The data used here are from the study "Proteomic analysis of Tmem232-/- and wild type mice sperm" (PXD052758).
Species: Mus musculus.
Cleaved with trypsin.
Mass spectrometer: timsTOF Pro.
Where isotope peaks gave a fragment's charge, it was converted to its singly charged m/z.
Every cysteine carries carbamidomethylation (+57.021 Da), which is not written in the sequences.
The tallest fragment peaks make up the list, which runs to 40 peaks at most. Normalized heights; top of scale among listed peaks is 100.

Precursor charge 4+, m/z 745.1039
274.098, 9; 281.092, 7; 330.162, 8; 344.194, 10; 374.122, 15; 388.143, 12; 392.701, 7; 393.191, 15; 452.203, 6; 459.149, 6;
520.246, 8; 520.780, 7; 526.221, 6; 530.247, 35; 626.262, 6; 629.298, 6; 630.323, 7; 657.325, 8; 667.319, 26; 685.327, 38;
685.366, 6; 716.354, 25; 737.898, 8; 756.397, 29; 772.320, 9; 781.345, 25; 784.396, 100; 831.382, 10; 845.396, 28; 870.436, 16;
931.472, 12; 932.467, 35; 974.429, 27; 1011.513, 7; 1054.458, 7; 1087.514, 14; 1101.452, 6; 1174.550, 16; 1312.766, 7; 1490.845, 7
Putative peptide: HAELSFVFLTDGVTGNDSLEESVHSMR
Confidence: 0.90
Mods: none | Elemental formula: C128H197N35O45S | Monoisotopic mass: 2976.3924 Da | Error: -2.0 ppm | Matched intensity: 65% | Bonds covered: 11 of 26 | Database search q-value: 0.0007 | Species: Mus musculus | Order not shown by the fragments: H1-F6, L9-V13, T14-D17, S22-V23, S25-R27
Fragment assignments: 393.191 = y3, 530.247 = y4, 716.354 = y6, 845.396 = y7, 974.429 = y8, 1087.514 = y9, 1174.550 = y10, 781.345 = y14(2+), 685.327 = b6, 784.396 = b7, 392.701 = b7(2+), 931.472 = b8, 520.246 = b5-H2O, 667.319 = b6-H2O, 756.397 = a7, 388.143 = internal-TGND